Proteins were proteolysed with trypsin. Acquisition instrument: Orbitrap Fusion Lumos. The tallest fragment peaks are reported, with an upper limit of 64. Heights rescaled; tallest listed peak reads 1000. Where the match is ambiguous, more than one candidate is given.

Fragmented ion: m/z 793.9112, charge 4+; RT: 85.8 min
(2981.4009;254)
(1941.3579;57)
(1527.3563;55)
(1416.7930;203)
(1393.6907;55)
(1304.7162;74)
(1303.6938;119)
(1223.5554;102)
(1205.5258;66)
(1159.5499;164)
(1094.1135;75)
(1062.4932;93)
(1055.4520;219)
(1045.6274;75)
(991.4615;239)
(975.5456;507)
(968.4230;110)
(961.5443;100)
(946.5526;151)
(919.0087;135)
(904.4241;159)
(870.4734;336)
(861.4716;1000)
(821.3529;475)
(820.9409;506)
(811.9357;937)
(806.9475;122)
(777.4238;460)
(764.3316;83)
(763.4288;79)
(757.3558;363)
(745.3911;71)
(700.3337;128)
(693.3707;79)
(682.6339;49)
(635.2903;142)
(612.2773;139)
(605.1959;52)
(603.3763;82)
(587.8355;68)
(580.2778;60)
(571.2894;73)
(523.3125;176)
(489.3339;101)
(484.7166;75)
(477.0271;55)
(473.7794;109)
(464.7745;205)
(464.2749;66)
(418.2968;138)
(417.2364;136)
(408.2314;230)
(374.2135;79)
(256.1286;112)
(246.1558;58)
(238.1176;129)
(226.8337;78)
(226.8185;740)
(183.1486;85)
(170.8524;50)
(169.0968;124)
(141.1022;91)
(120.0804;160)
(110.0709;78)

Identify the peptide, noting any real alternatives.
#1 [+304.2071]-LANETLVEELHSVPLPASFGENM[+15.9949]QAR (99%)

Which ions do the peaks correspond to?
y2: 246.1558
y3: 374.2135
y5: 635.2903
y6: 764.3316
y7: 821.3529
y8: 968.4230
y8²⁺: 484.7166
y9: 1055.4520
y11: 1223.5554
y11²⁺: 612.2773
b1: 418.2968
b2: 489.3339
b3: 603.3763
b6: 946.5526
b7: 1045.6274
b9: 1303.6938
b10: 1416.7930
b11²⁺: 777.4238
b12²⁺: 820.9409
b13²⁺: 870.4734
b14²⁺: 919.0087
b15²⁺: 975.5456
y5-CH4SO: 571.2894
y6-CH4SO: 700.3337
y7-CH4SO: 757.3558
y8-CH4SO: 904.4241
y10-CH4SO: 1062.4932
y11-CH4SO: 1159.5499
y11-H2O: 1205.5258
y11-CH4SO²⁺: 580.2778
y18-NH3²⁺: 991.4615
b12-H2O²⁺: 811.9357
b13-H2O²⁺: 861.4716
b18-H2O²⁺: 1094.1135
internal PA-CO: 141.1022
internal PA: 169.0968
internal PAS-H2O: 238.1176
internal PAS: 256.1286
imm H: 110.0709
imm F: 120.0804